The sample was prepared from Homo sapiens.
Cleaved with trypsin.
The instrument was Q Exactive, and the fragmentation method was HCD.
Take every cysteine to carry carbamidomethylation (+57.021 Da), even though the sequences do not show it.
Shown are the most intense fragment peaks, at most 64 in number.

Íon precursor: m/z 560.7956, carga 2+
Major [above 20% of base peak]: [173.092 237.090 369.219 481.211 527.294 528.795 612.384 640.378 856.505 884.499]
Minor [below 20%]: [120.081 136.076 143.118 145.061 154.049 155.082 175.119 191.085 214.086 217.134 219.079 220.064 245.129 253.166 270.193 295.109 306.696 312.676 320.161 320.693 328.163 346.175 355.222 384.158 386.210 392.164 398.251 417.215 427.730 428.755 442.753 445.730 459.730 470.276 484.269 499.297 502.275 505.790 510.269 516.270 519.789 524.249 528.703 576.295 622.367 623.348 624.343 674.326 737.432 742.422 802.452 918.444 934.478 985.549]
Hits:
1) IRQELPFM[Oxidation]A	0.99
Calculated mass: 1119.5747 Da
Intensity explained: 85%
Backbone bonds with an ion: 7 of 8
Protein match: Adenylosuccinate lyase (ADSL, P30566)
Organism: Homo sapiens
Observed mass: 1119.577 Da
Peptide ends: one end was not made by the enzyme
Assignments: 640.378 -> b5+, 884.499 -> b7+, 237.090 -> y2+, 527.294 -> b4+, 528.795 -> precursor-CH4SO++, 856.505 -> a7+, 369.219 -> b6++, 481.211 -> y4+, 173.092 -> y2-CH4SO+, 612.384 -> a5+, 392.164 -> int PFM[Oxidation], 245.129 -> int PF, 217.134 -> int PF-CO, 417.215 -> y4-CH4SO+, 384.158 -> y3+, 499.297 -> a4+, 219.079 -> y2-H2O+, 320.693 -> b5++, 120.081 -> imm F, 253.166 -> b2-NH3+, 270.193 -> b2+, 295.109 -> int FM[Oxidation], 516.270 -> b8++, 737.432 -> b6+, 442.753 -> b7++, 398.251 -> b3+, 510.269 -> b4-NH3+, 320.161 -> y3-CH4SO+, 623.348 -> b5-NH3+, 622.367 -> b5-H2O+